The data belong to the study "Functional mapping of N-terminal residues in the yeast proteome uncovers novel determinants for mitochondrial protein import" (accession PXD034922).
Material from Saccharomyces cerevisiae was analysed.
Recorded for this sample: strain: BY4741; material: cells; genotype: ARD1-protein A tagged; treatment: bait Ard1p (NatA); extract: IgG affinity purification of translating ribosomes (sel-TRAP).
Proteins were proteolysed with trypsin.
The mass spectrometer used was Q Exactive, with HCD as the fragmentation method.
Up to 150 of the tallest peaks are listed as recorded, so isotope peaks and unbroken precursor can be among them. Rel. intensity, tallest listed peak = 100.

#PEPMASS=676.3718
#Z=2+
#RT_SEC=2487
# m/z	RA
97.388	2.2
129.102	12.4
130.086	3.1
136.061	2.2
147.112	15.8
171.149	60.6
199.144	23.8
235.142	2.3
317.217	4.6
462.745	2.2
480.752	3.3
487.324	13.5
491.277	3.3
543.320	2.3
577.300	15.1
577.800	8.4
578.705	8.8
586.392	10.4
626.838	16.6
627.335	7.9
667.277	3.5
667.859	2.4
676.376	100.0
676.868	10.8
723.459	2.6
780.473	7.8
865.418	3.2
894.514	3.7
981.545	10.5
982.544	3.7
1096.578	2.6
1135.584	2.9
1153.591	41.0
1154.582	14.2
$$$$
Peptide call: VVGDSNGHVGLGIK
Estimated probability: 0.99
Lower-ranked matches: none in contention
Modified residues: none
Elemental formula: C58H98N18O19
Calculated mass: 1350.7256 Da
Precursor mass error: +2.6 ppm
Intensity explained: 64%
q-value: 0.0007
Protein: Small ribosomal subunit protein uS5 (RPS2, P25443)
Protein positions: 103-116
Protein's organism: Saccharomyces cerevisiae
Observed mass: 1350.729 Da
Order not fixed by the main ion series: G10-L11, G12-I13
Peaks accounted for:
* 129.10 = y1-H2O
* 130.09 = y1-NH3
* 147.11 = y1
* 171.15 = a2
* 199.14 = b2
* 317.22 = y3
* 487.32 = y5
* 491.28 = y10^2+
* 577.30 = y12^2+
* 577.80 = y12^2+ isotope
* 586.39 = y6
* 626.84 = y13^2+
* 627.34 = y13^2+ isotope
* 667.86 = precursor-NH3^2+
* 723.46 = y7
* 780.47 = y8
* 865.42 = b9
* 894.51 = y9
* 981.55 = y10
* 982.54 = y10 isotope
* 1096.58 = y11
* 1135.58 = y12-H2O
* 1153.59 = y12